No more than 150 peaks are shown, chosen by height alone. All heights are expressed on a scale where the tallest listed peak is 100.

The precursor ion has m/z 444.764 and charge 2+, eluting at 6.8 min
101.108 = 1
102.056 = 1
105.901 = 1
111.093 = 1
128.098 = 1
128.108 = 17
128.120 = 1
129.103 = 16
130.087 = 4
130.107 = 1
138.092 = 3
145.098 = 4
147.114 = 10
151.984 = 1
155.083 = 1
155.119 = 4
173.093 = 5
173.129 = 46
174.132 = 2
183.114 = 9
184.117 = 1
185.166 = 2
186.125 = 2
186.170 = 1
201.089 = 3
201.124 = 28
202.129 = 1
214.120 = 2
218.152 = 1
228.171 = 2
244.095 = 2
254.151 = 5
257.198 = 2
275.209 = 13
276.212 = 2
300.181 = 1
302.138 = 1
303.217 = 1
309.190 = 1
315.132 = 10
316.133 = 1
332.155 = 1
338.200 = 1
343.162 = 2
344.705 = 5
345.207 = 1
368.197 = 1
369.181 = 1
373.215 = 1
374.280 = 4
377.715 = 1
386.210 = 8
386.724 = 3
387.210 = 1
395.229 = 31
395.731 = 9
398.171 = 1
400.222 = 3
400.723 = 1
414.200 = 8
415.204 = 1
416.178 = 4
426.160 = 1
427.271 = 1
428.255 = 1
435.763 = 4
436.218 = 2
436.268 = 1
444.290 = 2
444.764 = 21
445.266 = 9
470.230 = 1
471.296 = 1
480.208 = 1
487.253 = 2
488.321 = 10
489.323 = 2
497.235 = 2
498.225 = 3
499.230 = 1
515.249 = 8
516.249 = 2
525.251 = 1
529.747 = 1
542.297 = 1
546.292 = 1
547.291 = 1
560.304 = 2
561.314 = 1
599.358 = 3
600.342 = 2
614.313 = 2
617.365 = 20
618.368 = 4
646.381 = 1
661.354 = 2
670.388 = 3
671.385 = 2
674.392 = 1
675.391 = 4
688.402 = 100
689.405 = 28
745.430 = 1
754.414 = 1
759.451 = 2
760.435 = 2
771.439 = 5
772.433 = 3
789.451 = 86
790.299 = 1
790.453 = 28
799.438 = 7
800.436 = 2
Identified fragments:
* 688.402 = y6
* 789.451 = y7
* 173.129 = a2
* 395.229 = y7++
* 790.453 = y7 isotope
* 689.405 = y6 isotope
* 201.124 = b2
* 444.764 = p++
* 617.365 = y5
* 129.103 = y1-H2O
* 275.209 = y2
* 315.132 = int AEN
* 488.321 = y4
* 147.114 = y1
* 395.731 = y7++ isotope
* 183.114 = b2-H2O
* 445.266 = p++ isotope
* 515.249 = b5
* 414.200 = int AENV
* 254.151 = b3-H2O
* 771.439 = y7-H2O
* 344.705 = y6++
* 173.093 = int TA
* 618.368 = y5 isotope
* 130.087 = y1-NH3
* 435.763 = p-H2O++
* 416.178 = int TAEN
* 145.098 = int TA-CO
* 374.280 = y3
* 201.089 = int AE
* 599.358 = y5-H2O
* 498.225 = b5-NH3
* 670.388 = y6-H2O
* 487.253 = a5
* 228.171 = int VK
* 257.198 = y2-H2O
* 174.132 = a2 isotope
* 244.095 = int EN
* 497.235 = b5-H2O
* 489.323 = y4 isotope
* 671.385 = y6-H2O isotope
* 186.125 = int NV-CO
* 600.342 = y5-NH3
* 343.162 = int ENV
* 614.313 = b6
* 276.212 = y2 isotope
* 214.120 = int NV
* 516.249 = b5 isotope
* 202.129 = b2 isotope
* 345.207 = y6++ isotope
* 471.296 = y4-NH3
* 300.181 = y5-H2O++
* 499.230 = b5-NH3 isotope
* 102.056 = imm. E
* 130.107 = y1-H2O isotope
* 155.083 = int TA-H2O
* 316.133 = int AEN isotope
* 415.204 = int AENV isotope
* 184.117 = b2-H2O isotope
* 302.138 = int TAE
* 101.108 = imm. K
* 436.268 = p-H2O++ isotope
* 309.190 = y5++
Assignment: VTAENVKK
ID confidence: confident, 99%
Modifications: none
Molecular formula: C38H69N11O13
Monoisotopic mass: 887.5076 Da
Intensity explained: 86%
Backbone bonds with an ion: 7 of 7
Neutral mass: 887.513 Da

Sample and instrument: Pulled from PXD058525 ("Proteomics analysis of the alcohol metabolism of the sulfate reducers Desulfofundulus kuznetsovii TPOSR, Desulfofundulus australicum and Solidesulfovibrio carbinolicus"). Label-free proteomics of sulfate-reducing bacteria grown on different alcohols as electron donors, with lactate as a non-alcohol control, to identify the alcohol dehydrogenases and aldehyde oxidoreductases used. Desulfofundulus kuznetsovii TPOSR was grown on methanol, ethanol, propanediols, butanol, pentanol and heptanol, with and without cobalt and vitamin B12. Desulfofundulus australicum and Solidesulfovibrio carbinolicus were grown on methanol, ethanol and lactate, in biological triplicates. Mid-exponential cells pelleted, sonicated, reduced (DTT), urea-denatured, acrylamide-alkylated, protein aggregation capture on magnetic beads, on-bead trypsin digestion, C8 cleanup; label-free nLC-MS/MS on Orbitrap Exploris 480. Sample conditions: material: cells; genotype: wild type; treatment: electron donor: methanol; dose: 20 mM; medium: sulfate basal medium with cobalt and vitamin B12; time: mid-exponential phase. The protease used was trypsin. MS instrument: Orbitrap Exploris 480 | fragmentation: HCD.